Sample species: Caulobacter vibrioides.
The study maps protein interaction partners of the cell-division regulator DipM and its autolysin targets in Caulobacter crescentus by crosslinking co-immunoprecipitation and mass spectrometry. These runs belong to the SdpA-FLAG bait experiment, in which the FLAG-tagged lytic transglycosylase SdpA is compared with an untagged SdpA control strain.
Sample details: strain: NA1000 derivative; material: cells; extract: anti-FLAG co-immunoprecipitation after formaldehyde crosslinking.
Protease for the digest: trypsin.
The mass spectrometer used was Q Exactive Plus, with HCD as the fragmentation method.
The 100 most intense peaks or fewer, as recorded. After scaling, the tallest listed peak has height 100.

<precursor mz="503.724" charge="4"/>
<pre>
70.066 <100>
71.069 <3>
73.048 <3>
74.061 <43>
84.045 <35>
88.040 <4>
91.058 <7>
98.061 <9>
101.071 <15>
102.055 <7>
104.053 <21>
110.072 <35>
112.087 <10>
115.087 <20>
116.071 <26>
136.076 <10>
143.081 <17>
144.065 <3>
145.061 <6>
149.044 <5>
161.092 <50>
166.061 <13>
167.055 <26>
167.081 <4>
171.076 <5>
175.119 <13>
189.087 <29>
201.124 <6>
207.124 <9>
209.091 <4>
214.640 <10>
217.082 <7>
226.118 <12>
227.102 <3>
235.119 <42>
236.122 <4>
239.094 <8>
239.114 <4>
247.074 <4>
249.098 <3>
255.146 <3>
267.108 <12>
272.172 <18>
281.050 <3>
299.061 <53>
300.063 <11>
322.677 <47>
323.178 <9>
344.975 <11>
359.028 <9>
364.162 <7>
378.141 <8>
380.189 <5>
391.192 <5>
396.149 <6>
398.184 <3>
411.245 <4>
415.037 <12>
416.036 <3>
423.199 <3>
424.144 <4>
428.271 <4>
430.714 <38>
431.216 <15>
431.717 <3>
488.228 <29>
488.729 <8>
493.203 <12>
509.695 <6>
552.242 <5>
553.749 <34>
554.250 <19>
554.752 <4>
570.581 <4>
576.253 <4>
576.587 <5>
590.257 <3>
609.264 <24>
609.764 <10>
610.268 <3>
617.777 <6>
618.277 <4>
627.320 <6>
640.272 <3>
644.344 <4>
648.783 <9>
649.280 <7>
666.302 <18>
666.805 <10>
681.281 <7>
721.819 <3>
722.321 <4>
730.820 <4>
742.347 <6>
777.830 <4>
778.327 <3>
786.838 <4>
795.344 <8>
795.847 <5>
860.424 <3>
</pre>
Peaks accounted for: imm(P) at 70.07; imm(P) M+1 at 71.07; a1 at 74.06; imm(E-H2O) at 84.05; imm(D) at 88.04; imm(Q) at 101.07; imm(E) at 102.06; imm(M) at 104.05; imm(H) at 110.07; imm(R-NH3) at 112.09; a2 at 161.09; b2-H2O at 171.08; y1 at 175.12; b2 at 189.09; internal PH-CO at 207.12; internal EP-H2O at 209.09; y3 2+ at 214.64; internal DT at 217.08; internal PQ at 226.12; internal EP at 227.10; internal PH at 235.12; internal PH M+1 at 236.12; internal HE-CO at 239.11; internal MD at 247.07; internal HE-H2O at 249.10; y2-NH3 at 255.15; internal HE at 267.11; y2 at 272.17; y5 2+ at 322.68; y5 2+ M+1 at 323.18; internal PHE at 364.16; internal HEE-H2O at 378.14; y6 2+ at 380.19; internal HEE at 396.15; y3-NH3 at 411.25; b4 at 423.20; y3 at 428.27; y7 2+ at 430.71; y7 2+ M+1 at 431.22; y7 2+ M+2 at 431.72; y8 2+ at 488.23; y8 2+ M+1 at 488.73; internal PHEE at 493.20; b5 at 552.24; y9 2+ at 553.75; y9 2+ M+1 at 554.25; y9 2+ M+2 at 554.75; y14 3+ at 576.25; y14 3+ M+1 at 576.59; internal PHEEP at 590.26; y10-NH3 2+ at 609.26; y10-NH3 2+ M+1 at 609.76; y10-NH3 2+ M+2 at 610.27; y10 2+ at 617.78; y10 2+ M+1 at 618.28; y5-NH3 at 627.32; y5 at 644.34; y11 2+ at 666.30; y11 2+ M+1 at 666.81; b6 at 681.28; y12-H2O 2+ at 721.82; y12-H2O 2+ M+1 at 722.32; y12 2+ at 730.82; y6-NH3 at 742.35; y13-NH3 2+ at 786.84; y13 2+ at 795.34; y13 2+ M+1 at 795.85; y7 at 860.42
Top hit: TSPHEEPQMDTDSERPR 99%
PTMs: none | Cleavages seen: 14 of 16 | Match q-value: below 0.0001 | Protein: General stress protein GsiB (CCNA_01236, A0A0H3C7G4) | Organism: Caulobacter vibrioides | Precursor neutral mass: 2010.867 Da | Residues whose order the peaks leave open: T1-S2, S13-E14